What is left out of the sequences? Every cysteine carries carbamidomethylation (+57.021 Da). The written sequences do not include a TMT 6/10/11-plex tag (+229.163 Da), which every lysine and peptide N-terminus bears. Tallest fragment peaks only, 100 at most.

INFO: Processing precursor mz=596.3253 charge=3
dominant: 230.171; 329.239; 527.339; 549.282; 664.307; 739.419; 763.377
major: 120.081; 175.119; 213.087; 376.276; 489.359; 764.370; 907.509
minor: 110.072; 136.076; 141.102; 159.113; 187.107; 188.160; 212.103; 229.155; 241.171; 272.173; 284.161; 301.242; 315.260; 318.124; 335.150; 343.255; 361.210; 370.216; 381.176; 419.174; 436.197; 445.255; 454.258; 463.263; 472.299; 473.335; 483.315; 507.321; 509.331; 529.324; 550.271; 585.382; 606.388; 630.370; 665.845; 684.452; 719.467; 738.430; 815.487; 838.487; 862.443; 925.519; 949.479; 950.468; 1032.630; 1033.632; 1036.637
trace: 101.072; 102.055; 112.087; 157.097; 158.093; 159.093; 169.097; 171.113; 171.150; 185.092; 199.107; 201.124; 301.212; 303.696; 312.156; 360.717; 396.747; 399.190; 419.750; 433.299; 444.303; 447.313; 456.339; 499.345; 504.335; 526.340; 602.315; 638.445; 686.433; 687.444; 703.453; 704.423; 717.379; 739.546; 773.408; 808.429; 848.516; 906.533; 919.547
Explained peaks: 112.087: imm R-NH3 | 158.093: y1-NH3 | 159.113: int. VS-CO | 169.097: int. VS-H2O | 171.113: int. PT-CO | 175.119: y1 | 185.092: int. PN[Deamidated]-CO | 187.107: int. VS | 199.107: int. PT | 213.087: int. PN[Deamidated] | 230.171: tag ion | 301.242: a1 | 312.156: int. PN[Deamidated]V | 318.124: y2-NH3 | 329.239: b1 | 335.150: y2 | 399.190: int. PN[Deamidated]VS | 419.174: y3-NH3 | 436.197: y3 | 499.345: a3 | 509.331: b3-H2O | 527.339: b3 | 549.282: y4 | 606.388: b4-H2O | 664.307: y5 | 739.419: b5 | 763.377: y6 | 838.487: b6 | 862.443: y7 | 907.509: b7-H2O | 925.519: b7 | 949.479: y8
First choice: VPTPN[Deamidated]VSVVDLTCR
Estimated confidence: confident
Close rivals: nothing close
Chemical formula: C74[13C]4H132N19[15N]O25S
Error: +2.4 ppm
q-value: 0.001
Residues the ladder does not order: P2-T3, P4-N5

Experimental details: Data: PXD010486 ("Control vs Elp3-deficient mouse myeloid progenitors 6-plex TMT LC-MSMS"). Species: Mus musculus. The sample: material: bone marrow myeloid progenitor cells (Lineage- Sca1- Kit+); genotypes mixed: control (Elp3 floxed) and Elp3-deficient (Elp3 floxed vav-iCre), 3 each. Protein cleavage by trypsin. The experiment used Q Exactive as its mass spectrometer.